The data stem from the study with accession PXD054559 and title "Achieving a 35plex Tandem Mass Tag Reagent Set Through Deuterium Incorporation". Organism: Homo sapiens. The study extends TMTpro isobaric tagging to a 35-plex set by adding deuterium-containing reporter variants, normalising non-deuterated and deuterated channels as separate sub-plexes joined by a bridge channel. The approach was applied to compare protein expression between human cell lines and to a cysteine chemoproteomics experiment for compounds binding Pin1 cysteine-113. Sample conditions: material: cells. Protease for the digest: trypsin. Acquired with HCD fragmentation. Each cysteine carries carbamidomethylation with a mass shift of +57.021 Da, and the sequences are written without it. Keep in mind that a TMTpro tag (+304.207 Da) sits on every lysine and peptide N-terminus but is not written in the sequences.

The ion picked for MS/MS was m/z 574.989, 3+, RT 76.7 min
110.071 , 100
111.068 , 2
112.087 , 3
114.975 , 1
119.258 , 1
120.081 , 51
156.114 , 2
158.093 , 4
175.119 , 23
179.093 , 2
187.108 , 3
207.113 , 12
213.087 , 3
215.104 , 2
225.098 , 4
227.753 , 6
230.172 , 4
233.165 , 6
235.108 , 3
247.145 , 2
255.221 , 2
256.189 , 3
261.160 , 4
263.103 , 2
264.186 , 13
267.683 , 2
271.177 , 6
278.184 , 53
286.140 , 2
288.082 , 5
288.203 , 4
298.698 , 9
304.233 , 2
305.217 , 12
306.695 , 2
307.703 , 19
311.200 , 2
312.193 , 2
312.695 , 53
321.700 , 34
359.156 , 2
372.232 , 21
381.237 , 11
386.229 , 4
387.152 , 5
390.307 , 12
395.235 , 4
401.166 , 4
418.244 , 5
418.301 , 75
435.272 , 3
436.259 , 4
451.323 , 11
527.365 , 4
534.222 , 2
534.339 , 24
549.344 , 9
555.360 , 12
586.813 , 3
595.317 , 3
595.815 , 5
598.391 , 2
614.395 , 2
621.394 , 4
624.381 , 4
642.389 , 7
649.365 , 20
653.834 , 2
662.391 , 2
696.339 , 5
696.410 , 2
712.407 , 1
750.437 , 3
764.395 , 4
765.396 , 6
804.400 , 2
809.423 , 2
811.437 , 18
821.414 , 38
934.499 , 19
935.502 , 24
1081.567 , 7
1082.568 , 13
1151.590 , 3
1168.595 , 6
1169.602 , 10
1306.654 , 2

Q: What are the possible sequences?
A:
* LHSFLGDDVFLR, 99%

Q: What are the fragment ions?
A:
110.07: immonium H
418.30: b(1)+
312.70: b(3)-H2O++
278.18: b(2)++
120.08: immonium F
821.41: y(7)+
321.70: b(3)++
534.34: y(4)+
175.12: y(1)+
649.37: y(5)+
934.50: y(8)+
390.31: a(1)+
555.36: b(2)+
207.11: internal SF-CO
305.22: cleaved tag
1081.57: y(9)+
642.39: b(3)+
233.17: internal FL-CO
271.18: y(2)-NH3+
1168.60: y(10)+
288.08: internal GDD
418.24: y(3)-NH3+
387.15: internal GDDV
395.24: b(4)++
386.23: b(4)-H2O++
527.37: a(2)+
764.40: y(6)+
225.10: internal HS
401.17: internal LGDD
261.16: internal FL
624.38: b(3)-H2O+
158.09: y(1)-NH3+
288.20: y(2)+
235.11: internal SF
1151.59: y(10)-NH3+
187.11: internal DV-CO
595.32: b(8)++
435.27: y(3)+
112.09: immonium R-NH3
247.15: internal VF
804.40: y(7)-NH3+
286.14: internal LGD
614.40: a(3)+
215.10: internal DV

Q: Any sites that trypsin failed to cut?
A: Zero missed sites.

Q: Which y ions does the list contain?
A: y1, y2, y3, y4, y5, y6, y7, y8, y9 and y10.

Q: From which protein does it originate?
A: Glycogen phosphorylase, liver form (PYGL, P06737), residues 522 to 533.